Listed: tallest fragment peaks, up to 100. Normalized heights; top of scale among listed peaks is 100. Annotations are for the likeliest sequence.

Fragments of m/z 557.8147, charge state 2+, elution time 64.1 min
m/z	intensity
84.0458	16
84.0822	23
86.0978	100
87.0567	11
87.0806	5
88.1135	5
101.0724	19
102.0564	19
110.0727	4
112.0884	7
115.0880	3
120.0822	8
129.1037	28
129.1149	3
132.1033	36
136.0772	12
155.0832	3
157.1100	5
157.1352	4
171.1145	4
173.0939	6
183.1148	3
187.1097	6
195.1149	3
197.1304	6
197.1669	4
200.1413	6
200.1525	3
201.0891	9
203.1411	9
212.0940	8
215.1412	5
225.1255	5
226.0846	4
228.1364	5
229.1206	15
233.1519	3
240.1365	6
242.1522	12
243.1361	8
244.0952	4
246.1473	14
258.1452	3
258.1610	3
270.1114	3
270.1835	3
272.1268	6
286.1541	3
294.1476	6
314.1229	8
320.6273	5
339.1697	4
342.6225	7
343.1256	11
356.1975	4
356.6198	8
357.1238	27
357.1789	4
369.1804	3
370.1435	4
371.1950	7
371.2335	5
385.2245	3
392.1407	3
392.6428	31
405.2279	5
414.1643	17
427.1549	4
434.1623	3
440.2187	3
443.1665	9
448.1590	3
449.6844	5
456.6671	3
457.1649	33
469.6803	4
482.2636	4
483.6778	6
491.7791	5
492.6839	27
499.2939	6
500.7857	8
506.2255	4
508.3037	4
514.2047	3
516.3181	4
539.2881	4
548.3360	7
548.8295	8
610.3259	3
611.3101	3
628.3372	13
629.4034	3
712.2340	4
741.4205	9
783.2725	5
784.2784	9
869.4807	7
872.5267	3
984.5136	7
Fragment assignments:
  84.05 imm E-H2O
  84.08 imm K-NH3
  86.10 imm L/I
  87.06 imm N
  101.07 imm Q
  102.06 imm E
  132.10 y1
  228.14 y2-H2O
  229.12 y2-NH3
  240.14 b2-H2O
  246.15 y2
  258.15 b2
  356.20 y3-H2O
  357.18 y3-NH3
  371.20 int ELQ
  371.23 b3
  482.26 b4-NH3
  499.29 b4
  610.33 b5-H2O
  611.31 b5-NH3
  628.34 b5
  741.42 b6
  869.48 b7
Sequence: KELQELQNL (prob. 99%)
Mods: none
Elemental formula: C48H83N13O17
Calculated monoisotopic mass: 1113.6030 Da
Precursor mass error: +10.6 ppm
Intensity explained: 38%
Protein match: Centlein (CNTLN, Q9NXG0)
Location: 329-337
Residues whose order the peaks leave open: K1-E2

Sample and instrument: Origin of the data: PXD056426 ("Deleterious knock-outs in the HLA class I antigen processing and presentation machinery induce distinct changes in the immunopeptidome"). Biological source: Homo sapiens. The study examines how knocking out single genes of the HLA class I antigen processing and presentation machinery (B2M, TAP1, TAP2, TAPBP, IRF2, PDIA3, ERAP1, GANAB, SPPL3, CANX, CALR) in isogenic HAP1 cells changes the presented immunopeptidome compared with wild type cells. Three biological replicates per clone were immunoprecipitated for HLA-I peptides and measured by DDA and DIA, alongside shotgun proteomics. The sample: strain: HAP1; material: cultured cells; extract: HLA class I immunopeptides (W6/32 immunoprecipitation). The peptides were measured without protease digestion. Spectra were acquired by HCD fragmentation; the instrument was Q Exactive HF.